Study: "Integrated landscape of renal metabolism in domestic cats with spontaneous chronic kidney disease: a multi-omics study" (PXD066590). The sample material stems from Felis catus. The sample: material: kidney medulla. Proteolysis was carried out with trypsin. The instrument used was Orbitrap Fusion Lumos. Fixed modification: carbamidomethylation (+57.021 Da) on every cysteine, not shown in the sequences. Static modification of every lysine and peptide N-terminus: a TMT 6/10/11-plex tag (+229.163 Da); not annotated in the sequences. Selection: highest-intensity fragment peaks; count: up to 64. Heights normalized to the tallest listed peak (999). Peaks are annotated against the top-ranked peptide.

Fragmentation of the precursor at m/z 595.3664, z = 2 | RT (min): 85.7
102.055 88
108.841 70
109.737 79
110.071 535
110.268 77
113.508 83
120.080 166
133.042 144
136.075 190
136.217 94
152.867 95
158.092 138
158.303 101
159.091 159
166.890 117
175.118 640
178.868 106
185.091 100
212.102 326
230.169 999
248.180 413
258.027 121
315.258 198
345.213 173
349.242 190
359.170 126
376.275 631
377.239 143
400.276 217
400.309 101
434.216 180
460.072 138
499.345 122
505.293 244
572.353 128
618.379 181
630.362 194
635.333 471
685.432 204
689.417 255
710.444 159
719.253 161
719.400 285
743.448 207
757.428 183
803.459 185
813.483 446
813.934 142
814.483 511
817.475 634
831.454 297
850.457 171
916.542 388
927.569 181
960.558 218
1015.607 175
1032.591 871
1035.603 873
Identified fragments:
120.08 → Imm-F
158.09 → y1-NH3
175.12 → y1
230.17 → whole tag
349.24 → a1
377.24 → b1
505.29 → b2
572.35 → y5
618.38 → b3
685.43 → y6
689.42 → b4
813.48 → y7
817.48 → b5
916.54 → b6
1015.61 → b7
Proposed peptides:
- FQIAQVVR (confidence 0.99)
Modifications: only the fixed ones | Molecular formula: C52[13C]4H93N14[15N]O13 | Calculated mass: 1188.7182 Da | Precursor mass error: +0.1 ppm | Matched intensity: 33% | Bond coverage: 7 of 7 | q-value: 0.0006 | Protein: 5'-nucleotidase (NT5C3A, A0ABI8A2J0) | Location: 172-179 | Precursor neutral mass: 1188.718 Da | Order not shown by the fragments: none